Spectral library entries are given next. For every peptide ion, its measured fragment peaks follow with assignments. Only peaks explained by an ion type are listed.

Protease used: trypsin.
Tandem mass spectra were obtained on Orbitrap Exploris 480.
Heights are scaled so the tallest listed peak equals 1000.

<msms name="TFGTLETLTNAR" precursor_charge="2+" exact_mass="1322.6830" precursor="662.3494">
<Mz>120.080 175.118 221.126 306.142 675.373 804.411 917.498 1075.567</Mz>
<RelativeIntensity>1000 781 692 169 210 438 270 592</RelativeIntensity>
<ion>"imm. F" "y1" "a2" "b3" "y6" "y7" "y8" "y10"</ion>
</msms>
Estimated probability: 0.99

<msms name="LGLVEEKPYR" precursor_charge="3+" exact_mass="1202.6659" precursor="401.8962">
<Mz>136.075 143.117 158.092 171.113 175.118 435.231 692.372 821.410</Mz>
<RelativeIntensity>375 372 133 183 1000 108 89 145</RelativeIntensity>
<ion>"imm. Y" "a2" "y1-17" "b2" "y1" "y3" "y5" "y6"</ion>
</msms>
Estimated probability: 0.99

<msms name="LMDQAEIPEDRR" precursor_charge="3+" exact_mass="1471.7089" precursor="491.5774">
<Mz>175.119 217.137 331.221 336.676 393.217 557.283 614.798 672.343 680.325</Mz>
<RelativeIntensity>1000 485 215 135 204 286 488 171 399</RelativeIntensity>
<ion>"y1" "a2" "y2" "y5(2+)" "y6(2+)" "y9(2+)" "y10(2+)" "y5" "y11(2+)"</ion>
</msms>
Estimated probability: 0.99